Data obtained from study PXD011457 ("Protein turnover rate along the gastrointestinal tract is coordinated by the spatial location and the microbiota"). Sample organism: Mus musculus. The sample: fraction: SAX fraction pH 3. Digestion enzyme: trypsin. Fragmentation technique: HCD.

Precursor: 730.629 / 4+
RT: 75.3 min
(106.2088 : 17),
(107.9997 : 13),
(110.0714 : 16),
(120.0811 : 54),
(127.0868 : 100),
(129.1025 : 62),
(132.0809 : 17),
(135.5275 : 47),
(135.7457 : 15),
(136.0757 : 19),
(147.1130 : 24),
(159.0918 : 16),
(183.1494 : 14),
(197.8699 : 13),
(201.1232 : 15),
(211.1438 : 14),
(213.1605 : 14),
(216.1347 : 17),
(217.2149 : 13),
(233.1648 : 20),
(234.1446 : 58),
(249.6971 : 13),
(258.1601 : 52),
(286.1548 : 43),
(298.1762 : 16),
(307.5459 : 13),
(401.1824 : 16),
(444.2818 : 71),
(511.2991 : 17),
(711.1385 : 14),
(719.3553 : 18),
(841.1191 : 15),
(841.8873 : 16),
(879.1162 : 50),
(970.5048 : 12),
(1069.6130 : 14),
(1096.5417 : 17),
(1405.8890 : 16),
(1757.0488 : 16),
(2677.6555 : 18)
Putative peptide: VWDVIGRSLVIDEGEDDLGRGGHPLSK
Confidence: 90%
Molecular formula: C127H203N37O42 | Calculated mass: 2918.4886 Da | Share of listed intensity explained: 42% | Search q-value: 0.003 | Protein match: Copper chaperone for superoxide dismutase (Ccs, Q9WU84) | Residues: 190-216 | Protein's organism: Mus musculus | Neutral mass: 2918.487 Da | Order taken from the database: V1-W2, V4-E13, G14-D17, L18-H23, P24-L25
Explained peaks:
| m/z | ion |
|---|---|
| 147.11 | y1 +K |
| 234.14 | y2 +S |
| 444.28 | y4 +PL |
| 511.30 | y10^2+ |
| 719.36 | y14^2+ |
| 286.15 | b2 +VW |
| 401.18 | b3 +D |
| 129.10 | y1-H2O |
| 216.13 | y2-H2O |
| 258.16 | a2 |
| 298.18 | internal PLS |
| 110.07 | immonium H |
| 159.09 | immonium W |